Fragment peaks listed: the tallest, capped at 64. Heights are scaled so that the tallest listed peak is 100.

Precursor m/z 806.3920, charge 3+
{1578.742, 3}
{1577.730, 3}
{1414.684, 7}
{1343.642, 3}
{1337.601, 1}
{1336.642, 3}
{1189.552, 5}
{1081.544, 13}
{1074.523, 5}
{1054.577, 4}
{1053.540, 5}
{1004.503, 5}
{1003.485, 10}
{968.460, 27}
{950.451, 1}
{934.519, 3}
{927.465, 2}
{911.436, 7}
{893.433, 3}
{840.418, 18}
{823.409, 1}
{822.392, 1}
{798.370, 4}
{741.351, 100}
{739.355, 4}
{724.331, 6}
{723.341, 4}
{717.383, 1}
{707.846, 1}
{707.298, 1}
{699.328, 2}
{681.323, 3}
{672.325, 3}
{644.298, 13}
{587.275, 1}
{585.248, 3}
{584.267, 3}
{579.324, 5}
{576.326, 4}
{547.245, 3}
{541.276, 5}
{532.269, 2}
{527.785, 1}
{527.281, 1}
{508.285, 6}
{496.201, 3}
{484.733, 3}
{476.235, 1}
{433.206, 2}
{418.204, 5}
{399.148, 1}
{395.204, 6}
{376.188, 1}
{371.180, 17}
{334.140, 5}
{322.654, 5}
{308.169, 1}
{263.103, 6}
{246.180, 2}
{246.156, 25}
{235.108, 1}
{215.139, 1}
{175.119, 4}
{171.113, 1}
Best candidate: [Carbamidomethyl]-SIHLAC[Carbamidomethyl]TAGIFDAYVPPEGDAR
Reliability: about even, 50%
Next best: SIH[Carbamidomethyl]LAC[Carbamidomethyl]TAGIFDAYVPPEGDAR - less likely, 25%
Explained peaks, assuming the first:
mz,ion
741.351,y(7)
968.460,b(9)
246.156,y(2)
371.180,y(7) 2+
644.298,y(6)
1081.544,b(10)
1003.485,y(9)
1414.684,b(13)
911.436,b(8)
263.103,int. FD
724.331,y(7)-NH3
508.285,b(4)
395.204,b(3)
418.204,y(4)
322.654,y(6) 2+
334.140,int. FDA
1189.552,y(11)
1074.523,y(10)
541.276,b(10) 2+
579.324,b(5)
723.341,y(7)-H2O
175.119,y(1)
739.355,b(6)
1343.642,b(12)
496.201,int. PPEGD
1578.742,b(14) isotope
484.733,b(9) 2+
672.325,b(12) 2+
547.245,y(5)
893.433,b(8)-H2O
1577.730,b(14)
532.269,b(10)-H2O 2+
433.206,int. GIFD
707.846,b(13) 2+
235.108,int. AY
399.148,int. PEGD
822.392,b(7)-H2O
171.113,int. GI
950.451,b(9)-H2O
376.188,int. IFD

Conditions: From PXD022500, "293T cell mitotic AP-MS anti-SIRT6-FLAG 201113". The sample comes from Homo sapiens. Recorded for this sample: strain: HEK293T; material: cells; treatment: paclitaxel (mitotic arrest); time: mitosis; medium: DMEM with 10% fetal bovine serum; extract: anti-FLAG immunoprecipitation, in-gel digest. Enzymatic digestion was performed using trypsin. The instrument in this experiment was Q Exactive HF; ions were fragmented by HCD.